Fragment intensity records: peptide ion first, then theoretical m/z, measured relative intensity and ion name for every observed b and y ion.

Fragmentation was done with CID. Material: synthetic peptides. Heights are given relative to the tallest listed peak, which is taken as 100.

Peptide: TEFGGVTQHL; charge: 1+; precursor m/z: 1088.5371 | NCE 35
378.1660 1 b3
397.2194 3 y3
435.1874 1 b4
492.2089 1 b5
498.2671 25 y4
591.2773 7 b6
597.3355 3 y5
654.3569 9 y6
692.3250 6 b7
711.3784 22 y7
820.3835 15 b8
858.4468 73 y8
957.4424 100 b9
987.4894 2 y9

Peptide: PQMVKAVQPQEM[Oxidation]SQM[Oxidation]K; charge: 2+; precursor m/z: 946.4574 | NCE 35
294.1482 1 y2
357.1591 6 b3
422.2068 1 y3
456.2275 9 b4
490.2733 1 b9 2+
509.2388 2 y4
554.3026 1 b10 2+
584.3225 6 b5
619.2812 1 y10 2+
654.7997 1 y11 2+
655.3596 7 b6
656.2742 5 y5
692.3416 1 b12 2+
718.8472 1 y12 2+
735.8576 1 b13 2+
754.4280 27 b7
768.3815 3 y13 2+
785.3168 2 y6
833.9017 7 y14 2+
873.4046 4 b15 2+
882.4866 100 b8
979.5394 1 b9
1010.4282 44 y8
1107.5979 3 b10
1138.4867 9 y9
1236.6405 5 b11
1237.5552 13 y10
1308.5923 15 y11
1383.6759 2 b12
1436.6873 6 y12
1470.7080 1 b13
1535.7556 1 y13
1598.7665 2 b14
1666.7961 1 y14

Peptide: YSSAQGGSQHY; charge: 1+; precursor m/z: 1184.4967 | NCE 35
338.1347 1 b3
447.1987 3 y3
534.2307 6 y4
537.2303 2 b5
591.2521 8 y5
594.2518 2 b6
648.2736 34 y6
651.2733 2 b7
738.3053 3 b8
776.3322 5 y7
847.3693 17 y8
866.3639 14 b9
934.4013 33 y9
1003.4228 100 b10
1021.4333 25 y10

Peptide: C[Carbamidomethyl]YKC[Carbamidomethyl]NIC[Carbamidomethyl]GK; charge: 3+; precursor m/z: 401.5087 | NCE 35
147.1128 3 y1
182.5861 1 y3 2+
204.1343 7 y2
226.6017 1 b3 2+
239.1281 4 y4 2+
296.1496 15 y5 2+
306.6171 5 b4 2+
324.1013 36 b2
364.1649 100 y3
376.1649 6 y6 2+
420.1806 9 b6 2+
440.2124 32 y7 2+
452.1962 4 b3
477.2490 25 y4
500.1959 6 b7 2+
521.7441 24 y8 2+
528.7066 13 b8 2+
591.2919 6 y5
612.2269 4 b4
726.2698 8 b5
751.3226 2 y6
839.3539 1 b6
879.4175 1 y7

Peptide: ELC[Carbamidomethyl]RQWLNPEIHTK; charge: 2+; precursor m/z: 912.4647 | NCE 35
385.2194 22 y3
403.1646 1 b3
476.2665 1 y8 2+
493.7475 1 b7 2+
498.3035 21 y4
550.7689 2 b8 2+
559.2657 6 b4
569.3062 1 y9 2+
599.2953 2 b9 2+
627.3461 3 y5
633.3355 1 y10 2+
663.8166 6 b10 2+
687.3243 5 b5
711.3860 4 y11 2+
720.3586 6 b11 2+
724.3988 60 y6
788.8881 52 b12 2+
791.4014 4 y12 2+
838.4418 27 y7
839.4119 88 b13 2+
873.4036 13 b6
951.5258 9 y8
986.4877 40 b7
1100.5305 100 b8
1137.6051 5 y9
1197.5834 4 b9
1265.6637 3 y10
1326.6260 53 b10
1421.7648 10 y11
1439.7100 73 b11
1576.7689 6 b12
1581.7954 1 y12
1677.8165 1 b13

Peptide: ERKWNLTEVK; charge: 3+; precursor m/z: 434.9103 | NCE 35
143.5791 1 b2 2+
147.1128 14 y1
188.1155 1 y3 2+
238.6394 1 y4 2+
246.1812 100 y2
286.1510 4 b2
295.1814 1 y5 2+
300.6663 3 b4 2+
352.2029 1 y6 2+
357.6877 4 b5 2+
375.2238 2 y3
414.2298 12 b6 2+
414.2459 12 b3
445.2425 2 y7 2+
464.7536 6 b7 2+
476.2715 22 y4
509.2900 1 y8 2+
529.2749 57 b8 2+
578.8091 10 b9 2+
589.3555 12 y5
600.3253 2 b4
703.3985 4 y6
714.3682 2 b5
827.4523 3 b6
889.4778 1 y7
928.4999 1 b7
1017.5728 1 y8
1057.5425 1 b8

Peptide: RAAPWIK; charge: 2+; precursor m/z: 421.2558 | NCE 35
147.1128 22 y1
198.6213 1 b4 2+
228.1455 1 b2
260.1969 15 y2
272.1681 1 y4 2+
291.6610 11 b5 2+
299.1826 9 b3
343.2052 1 y6 2+
348.2030 1 b6 2+
396.2354 3 b4
446.2762 1 y3
543.3289 5 y4
582.3147 92 b5
614.3661 2 y5
685.4032 3 y6
695.3987 100 b6

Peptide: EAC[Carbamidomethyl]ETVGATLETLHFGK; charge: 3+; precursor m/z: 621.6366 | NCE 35
201.0870 1 b2
204.1343 1 y2
244.6344 1 y4 2+
351.2027 1 y3
351.7003 1 y6 2+
361.1176 1 b3
416.2216 1 y7 2+
488.2616 1 y4
490.1602 1 b4
523.2875 5 y9 2+
558.8060 11 y10 2+
587.3168 95 y11 2+
601.3456 1 y5
636.8510 25 y12 2+
687.3748 60 y13 2+
690.2763 1 b6
702.3933 2 y6
751.8961 100 y14 2+
830.3878 1 b15 2+
831.9114 26 y15 2+
858.8985 1 b16 2+
867.4300 2 y16 2+
944.5200 1 y8
1032.4667 1 b10
1045.5676 1 y9
1173.6262 1 y11

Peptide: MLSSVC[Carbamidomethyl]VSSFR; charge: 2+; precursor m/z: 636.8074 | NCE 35
245.1318 13 b2
298.1635 1 y5 2+
322.1874 6 y2
332.1638 7 b3
378.1789 1 y6 2+
409.2194 23 y3
419.1959 3 b4
471.2291 4 y8 2+
496.2514 89 y4
514.7451 21 y9 2+
518.2643 16 b5
571.2872 6 y10 2+
595.3198 36 y5
678.2949 8 b6
755.3505 100 y6
777.3633 23 b7
854.4189 13 y7
864.3954 6 b8
941.4509 20 y8
951.4274 3 b9
1028.4829 78 y9
1098.4958 4 b10
1141.5670 3 y10

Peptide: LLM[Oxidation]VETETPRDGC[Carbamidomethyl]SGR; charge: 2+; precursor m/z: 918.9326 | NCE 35
319.1725 2 y3
374.2108 4 b3
452.7063 6 y8 2+
473.2792 11 b4
479.2031 3 y4
503.2302 8 y9 2+
536.2245 100 y5
567.7515 7 y10 2+
602.3218 3 b5
618.2753 37 y11 2+
651.2515 7 y6
651.3239 7 b11 2+
682.7966 2 y12 2+
703.3695 1 b6
732.3308 17 y13 2+
803.3660 12 b14 2+
805.8485 7 y14 2+
807.3526 5 y7
832.4121 7 b7
862.3906 6 y15 2+
904.4054 15 y8
933.4598 3 b8
1005.4531 16 y9
1134.4956 1 y10
1186.6136 6 b10
1235.5433 7 y11
1301.6406 42 b11
1358.6620 2 b12
1364.5859 3 y12
1518.6927 2 b13
1605.7247 2 b14
1662.7462 5 b15

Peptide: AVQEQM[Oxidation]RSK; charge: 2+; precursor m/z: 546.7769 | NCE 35
171.1128 4 b2
234.1448 3 y2
269.1443 1 y4 2+
299.1714 9 b3
333.1736 1 y5 2+
390.2459 9 y3
397.6949 4 y6 2+
428.2140 6 b4
430.2082 3 b7 2+
461.7242 51 y7 2+
511.2584 17 y8 2+
537.2814 100 y4
556.2725 2 b5
665.3399 20 y5
703.3079 5 b6
794.3825 22 y6
859.4091 6 b7
922.4411 11 y7
946.4411 11 b8

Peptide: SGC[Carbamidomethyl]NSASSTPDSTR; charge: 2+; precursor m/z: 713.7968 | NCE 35
276.1666 3 y2
305.0914 3 b3
363.1987 7 y3
419.1343 4 b4
478.2256 3 y4
506.1664 7 b5
575.2784 100 y5
577.2035 11 b6
641.7700 13 y12 2+
664.2355 10 b7
670.2808 3 y13 2+
676.3260 32 y6
751.2675 5 b8
763.3581 36 y7
850.3901 56 y8
852.3152 18 b9
921.4272 25 y9
949.3680 1 b10
1008.4592 12 y10
1064.3949 6 b11
1122.5022 6 y11
1151.4270 1 b12
1252.4746 2 b13